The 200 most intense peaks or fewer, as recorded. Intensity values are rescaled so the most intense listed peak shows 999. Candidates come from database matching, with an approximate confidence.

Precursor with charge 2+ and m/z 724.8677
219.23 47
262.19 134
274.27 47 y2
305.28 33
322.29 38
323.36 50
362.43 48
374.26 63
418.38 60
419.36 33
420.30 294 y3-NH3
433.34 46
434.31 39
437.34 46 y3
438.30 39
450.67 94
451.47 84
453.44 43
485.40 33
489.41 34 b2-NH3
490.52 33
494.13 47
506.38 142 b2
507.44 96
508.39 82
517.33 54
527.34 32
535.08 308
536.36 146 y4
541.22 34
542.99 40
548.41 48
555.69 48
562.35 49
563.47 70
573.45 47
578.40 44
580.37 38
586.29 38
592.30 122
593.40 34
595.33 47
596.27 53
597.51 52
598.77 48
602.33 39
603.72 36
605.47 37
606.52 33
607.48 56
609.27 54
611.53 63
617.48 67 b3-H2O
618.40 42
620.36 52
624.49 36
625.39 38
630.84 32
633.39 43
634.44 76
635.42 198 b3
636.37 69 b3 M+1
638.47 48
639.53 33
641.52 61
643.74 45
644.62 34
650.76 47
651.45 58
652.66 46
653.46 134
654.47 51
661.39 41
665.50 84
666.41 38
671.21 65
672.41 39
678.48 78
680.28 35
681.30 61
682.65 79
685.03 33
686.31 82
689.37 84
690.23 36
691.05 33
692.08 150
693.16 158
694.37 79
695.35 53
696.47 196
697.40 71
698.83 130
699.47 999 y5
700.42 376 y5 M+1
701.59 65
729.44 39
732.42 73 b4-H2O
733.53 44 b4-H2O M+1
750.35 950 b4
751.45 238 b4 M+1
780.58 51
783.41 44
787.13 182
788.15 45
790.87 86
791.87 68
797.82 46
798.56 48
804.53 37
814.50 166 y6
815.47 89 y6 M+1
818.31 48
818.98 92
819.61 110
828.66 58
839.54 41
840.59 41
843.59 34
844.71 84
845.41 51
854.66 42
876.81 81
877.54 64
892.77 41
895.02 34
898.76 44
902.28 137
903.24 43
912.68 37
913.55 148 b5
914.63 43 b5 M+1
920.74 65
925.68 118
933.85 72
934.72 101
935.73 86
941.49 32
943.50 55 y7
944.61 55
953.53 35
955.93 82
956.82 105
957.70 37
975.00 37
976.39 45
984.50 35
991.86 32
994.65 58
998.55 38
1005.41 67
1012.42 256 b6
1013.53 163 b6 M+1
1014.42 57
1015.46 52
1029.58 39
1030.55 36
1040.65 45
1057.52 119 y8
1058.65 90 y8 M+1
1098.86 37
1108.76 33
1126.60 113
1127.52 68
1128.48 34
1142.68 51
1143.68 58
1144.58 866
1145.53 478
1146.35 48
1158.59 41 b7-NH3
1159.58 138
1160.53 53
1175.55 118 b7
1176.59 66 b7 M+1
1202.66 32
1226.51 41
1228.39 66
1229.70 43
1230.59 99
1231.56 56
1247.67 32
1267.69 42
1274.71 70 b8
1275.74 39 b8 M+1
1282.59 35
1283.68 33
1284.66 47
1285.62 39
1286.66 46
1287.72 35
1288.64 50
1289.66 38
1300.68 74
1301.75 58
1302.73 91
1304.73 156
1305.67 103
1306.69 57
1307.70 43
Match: (itraq8)-SNEDYVYVR (0.99)
Intensity explained: 31%; Order not shown by the fragments: none

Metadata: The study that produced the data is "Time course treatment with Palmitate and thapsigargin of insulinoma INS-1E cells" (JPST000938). Source organism: Rattus rattus. Sample conditions: material: INS-1E insulinoma cells; strain: INS-1E. Protease used: trypsin. Tandem mass spectra were obtained on LTQ Orbitrap Velos by means of CID fragmentation. Fragment masses are of low resolution, good to about 0.5 m/z.